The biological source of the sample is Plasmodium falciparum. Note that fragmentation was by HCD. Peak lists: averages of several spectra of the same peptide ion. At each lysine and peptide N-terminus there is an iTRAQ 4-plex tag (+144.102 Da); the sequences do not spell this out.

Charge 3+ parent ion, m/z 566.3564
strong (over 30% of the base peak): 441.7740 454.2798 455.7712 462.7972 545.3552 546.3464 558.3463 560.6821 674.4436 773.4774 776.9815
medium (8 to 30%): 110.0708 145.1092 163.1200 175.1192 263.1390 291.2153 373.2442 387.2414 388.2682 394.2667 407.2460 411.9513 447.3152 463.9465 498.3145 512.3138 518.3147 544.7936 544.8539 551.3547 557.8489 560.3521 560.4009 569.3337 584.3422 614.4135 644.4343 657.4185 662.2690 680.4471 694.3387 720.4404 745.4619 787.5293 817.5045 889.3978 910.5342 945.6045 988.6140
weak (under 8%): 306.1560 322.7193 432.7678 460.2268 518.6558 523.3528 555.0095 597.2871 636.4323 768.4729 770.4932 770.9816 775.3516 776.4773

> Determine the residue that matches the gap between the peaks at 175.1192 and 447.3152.
Difference 272.1960, in line with lysine (K) with an iTRAQ 4-plex tag (residue mass 272.1970).

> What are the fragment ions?
110.0708 imm(H) | 145.1092 whole tag | 175.1192 y1 | 322.7193 b3(2+) | 387.2414 b4(2+) | 394.2667 y5(2+) | 447.3152 y2 | 454.2798 y6-NH3(2+) | 455.7712 b5(2+) | 462.7972 y6(2+) | 512.3138 b6(2+) | 518.3147 y7-H2O(2+) | 560.3521 precursor-H2O(3+) | 560.4009 y3 | 560.6821 precursor-NH3(3+) | 569.3337 b7(2+) | 584.3422 y8(2+) | 644.4343 b3 | 657.4185 y4-NH3 | 674.4436 y4 | 720.4404 y9(2+) | 770.4932 y5-NH3 | 773.4774 b4 | 787.5293 y5 | 910.5342 b5

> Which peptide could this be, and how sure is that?
LKNEHINIKR (prob. 99%)

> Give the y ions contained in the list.
y1, y2, y3, y4, y5, y6, y8 and y9.